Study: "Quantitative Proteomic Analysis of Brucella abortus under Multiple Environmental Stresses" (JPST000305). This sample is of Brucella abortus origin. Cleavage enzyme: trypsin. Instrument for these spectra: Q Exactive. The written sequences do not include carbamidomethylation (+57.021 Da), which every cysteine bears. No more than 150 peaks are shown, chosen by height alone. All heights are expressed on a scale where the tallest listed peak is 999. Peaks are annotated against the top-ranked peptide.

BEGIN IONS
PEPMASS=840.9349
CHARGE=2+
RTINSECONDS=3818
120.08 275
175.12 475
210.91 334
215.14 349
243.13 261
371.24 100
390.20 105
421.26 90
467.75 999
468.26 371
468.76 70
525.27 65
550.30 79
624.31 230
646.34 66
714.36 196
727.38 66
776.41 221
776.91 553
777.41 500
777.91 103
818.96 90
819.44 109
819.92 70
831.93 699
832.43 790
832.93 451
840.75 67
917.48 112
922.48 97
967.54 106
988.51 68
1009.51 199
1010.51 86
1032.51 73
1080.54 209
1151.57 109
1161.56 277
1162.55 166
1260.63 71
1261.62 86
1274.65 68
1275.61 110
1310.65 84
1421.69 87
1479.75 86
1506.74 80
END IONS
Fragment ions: 467.75 is y7++ | 832.43 is precursor-NH3++ | 831.93 is precursor-H2O++ | 175.12 is y1 | 832.93 is precursor-NH3++ isotope | 468.26 is y7++ isotope | 215.14 is a2 | 1161.56 is y9-NH3 | 120.08 is Imm-F | 243.13 is b2 | 776.41 is y12++ | 917.48 is y7-NH3 | 390.20 is b3 | 421.26 is y3 | 1421.69 is y11-NH3 | 1506.74 is b12 | 550.30 is y4 | 1032.51 is y8-NH3 | 1260.63 is b10 | 468.76 is y7++ 2nd isotope | 1274.65 is y10-NH3 | 646.34 is y10++ | 525.27 is y8++
Leading candidate: EIFIEDVREEFVR
Confidence: 0.99
Modifications: none
Chemical formula: C76H117N19O24
Theoretical neutral mass: 1679.8519 Da
Precursor mass error: +2.0 ppm
Backbone bonds with an ion: 8 of 12
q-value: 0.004
Protein match: Argininosuccinate synthase (argG, Q57FU2)
Location: 62-74
Organism: Brucella abortus
Observed mass: 1679.855 Da
Residues whose order the peaks leave open: I4-E5, V7-E9, F11-V12